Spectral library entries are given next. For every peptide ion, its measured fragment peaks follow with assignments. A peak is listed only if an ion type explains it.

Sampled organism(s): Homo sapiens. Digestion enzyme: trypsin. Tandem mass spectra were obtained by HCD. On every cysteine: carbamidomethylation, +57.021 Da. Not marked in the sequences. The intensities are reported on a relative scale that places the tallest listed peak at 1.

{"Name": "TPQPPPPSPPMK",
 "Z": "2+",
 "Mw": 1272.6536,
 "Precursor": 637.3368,
 "peak_list": [[129.1030, 0.026, "y1-18"], [130.0870, 0.025, "y1-17"], [147.1138, 0.038, "y1"], [167.1183, 0.034, "PP-28 internal"], [171.1138, 0.106, "a2"], [181.0986, 0.159, "b2-18"], [195.1141, 0.080, "PP internal"], [198.1249, 0.031, "PQ-28 internal"], [199.1091, 0.091, "b2"], [226.1198, 0.209, "PQ internal"], [229.1028, 0.017, "PM internal"], [264.1369, 0.017, "PPS-18 internal"], [278.1523, 0.029, "y2"], [282.1460, 0.026, "PPS internal"], [309.1578, 0.093, "b3-18"], [327.1681, 0.103, "b3"], [375.2092, 0.121, "y3"], [377.2046, 0.017, "y7^2+"], [379.1996, 0.075, "PPPS internal"], [425.7311, 0.089, "y8^2+"], [454.2492, 0.111, "y4-18"], [472.2622, 0.505, "y4"], [474.2586, 0.065, "y9^2+"], [476.2535, 0.095, "PPPPS internal"], [559.2960, 0.072, "y5"], [656.3473, 0.224, "y6"], [735.3922, 0.105, "y7-18"], [753.3998, 0.871, "y7"], [802.4182, 0.031, "b8"], [832.4406, 0.059, "y8-18"], [850.4540, 0.564, "y8"], [929.4959, 0.084, "y9-18"], [947.5077, 1.000, "y9"], [1058.5414, 0.103, "y10-17"]]}
Chance of being right: 0.99

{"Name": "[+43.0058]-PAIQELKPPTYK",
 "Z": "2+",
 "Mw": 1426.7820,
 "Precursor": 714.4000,
 "peak_list": [[129.1026, 0.186, "y1-18"], [130.0868, 0.063, "y1-17"], [136.0761, 0.078, "immonium Y"], [141.0661, 0.241, "b1"], [147.1131, 0.120, "y1"], [184.1084, 0.097, "a2"], [212.1034, 0.808, "b2"], [242.1504, 0.068, "IQ internal"], [258.1091, 0.088, "QE internal"], [297.1926, 0.170, "a3"], [310.1771, 0.067, "y2"], [325.1877, 0.265, "b3"], [371.1929, 0.094, "IQE internal"], [453.2469, 0.045, "b4"], [508.2803, 0.079, "y4"], [543.3029, 0.062, "y9-18^2+"], [582.2899, 0.121, "b5"], [587.3218, 0.117, "y5-18"], [605.3307, 1.000, "y5"], [608.8492, 0.081, "y10^2+"], [733.4267, 0.148, "y6"], [846.5120, 0.118, "y7"], [957.5397, 0.050, "y8-18"], [975.5516, 0.208, "y8"], [1085.6041, 0.045, "y9-18"], [1086.5886, 0.151, "y9-17"], [1103.6121, 0.218, "y9"], [1216.6991, 0.058, "y10"]]}
Chance of being right: 0.99